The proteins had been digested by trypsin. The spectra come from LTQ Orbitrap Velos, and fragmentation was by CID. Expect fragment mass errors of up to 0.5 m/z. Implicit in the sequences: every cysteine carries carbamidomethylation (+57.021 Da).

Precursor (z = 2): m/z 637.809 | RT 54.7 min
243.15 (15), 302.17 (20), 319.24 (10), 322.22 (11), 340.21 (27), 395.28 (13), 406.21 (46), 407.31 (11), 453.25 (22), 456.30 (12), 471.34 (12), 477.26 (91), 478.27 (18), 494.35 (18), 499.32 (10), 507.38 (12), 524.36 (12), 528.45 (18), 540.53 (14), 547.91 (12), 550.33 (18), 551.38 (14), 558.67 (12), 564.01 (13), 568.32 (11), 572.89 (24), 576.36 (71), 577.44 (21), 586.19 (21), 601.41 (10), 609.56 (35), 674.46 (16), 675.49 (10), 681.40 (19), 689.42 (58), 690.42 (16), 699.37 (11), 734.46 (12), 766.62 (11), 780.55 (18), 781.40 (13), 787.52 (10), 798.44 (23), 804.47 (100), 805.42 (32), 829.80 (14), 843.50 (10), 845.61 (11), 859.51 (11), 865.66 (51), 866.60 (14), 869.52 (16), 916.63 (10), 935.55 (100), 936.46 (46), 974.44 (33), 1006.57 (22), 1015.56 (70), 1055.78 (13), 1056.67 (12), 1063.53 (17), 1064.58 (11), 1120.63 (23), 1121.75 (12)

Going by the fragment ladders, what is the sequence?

The 2+ precursor at m/z 637.809 corresponds to a neutral mass of 1273.603 Da.

From the C-terminus, the y series, with water plus one proton (19.018) as its origin:
y(n) 319.24: +300.22 = a gap that may be H + Y, or N + W (this step gives no order)
y(n) 406.21: +86.97 = S
y(n) 477.26: +71.05 = A
y(n) 576.36: +99.10 = V
y(n) 689.42: +113.06 = L/I
y(n) 804.47: +115.05 = D
y(n) 935.55: +131.08 = M
y(n) 1006.57: +71.02 = A
y(n) 1063.53: +56.96 = G
y(n) 1120.63: +57.10 = G
Subtract the last y ion from the whole peptide (MH+): 153.98 = a gap that may be G + P (this step gives no order)

The b-ion series, read from the N-terminus, with a start of 1.007 (one proton):
b(n) 340.21: +339.20 = a gap, left open
b(n) 471.34: +131.13 = M
b(n) 586.19: +114.85 = D
b(n) 699.37: +113.18 = L/I
b(n) 798.44: +99.07 = V
b(n) 869.52: +71.08 = A

Combined: [153.98 Da]GGAMDLVAS[300.22 Da]. These steps give only the mass of each gap. L = Leu or Ile.

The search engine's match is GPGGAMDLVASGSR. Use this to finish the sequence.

153.98 = GP (calculated 154.074)
300.22 = GSR (calculated 300.155)
Its calculated mass is 1273.608 Da, and the precursor gives 1273.603.

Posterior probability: 0.99
Fragment assignments:
* 935.55 = y9
* 804.47 = y8
* 477.26 = y5
* 576.36 = y6
* 689.42 = y7
* 406.21 = y4
* 936.46 = y9 M+1
* 609.56 = y13^2
* 805.42 = y8 M+1
* 340.21 = b5
* 1120.63 = y12
* 798.44 = b9
* 1006.57 = y10
* 453.25 = b6-18
* 577.44 = y6 M+1
* 586.19 = b7
* 302.17 = y3-17
* 681.40 = b8-18
* 478.27 = y5 M+1
* 1063.53 = y11
* 690.42 = y7 M+1
* 869.52 = b10
* 1121.75 = y12 M+1
* 471.34 = b6
* 699.37 = b8
* 1064.58 = y11 M+1
* 568.32 = b7-18
* 322.22 = b5-18
* 407.31 = y4 M+1
* 319.24 = y3